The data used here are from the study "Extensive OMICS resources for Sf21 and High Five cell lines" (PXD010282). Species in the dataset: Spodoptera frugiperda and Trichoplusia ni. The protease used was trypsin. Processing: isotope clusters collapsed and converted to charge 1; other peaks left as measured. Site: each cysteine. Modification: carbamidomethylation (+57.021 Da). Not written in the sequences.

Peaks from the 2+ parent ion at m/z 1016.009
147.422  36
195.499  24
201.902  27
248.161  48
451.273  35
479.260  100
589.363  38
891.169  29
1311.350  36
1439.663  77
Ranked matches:
1. IIDHIFDDMQVDELVTK, 0.90
Mods: none; Chemical formula: C90H143N21O30S; Intensity explained: 58%; Cleavages seen: 4 of 16; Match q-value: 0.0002; Residues whose order the peaks leave open: I1-H4, F6-D12, E13-V15, T16-K17
Peaks accounted for:
248.161: y2
479.260: b4
589.363: y5
1439.663: y12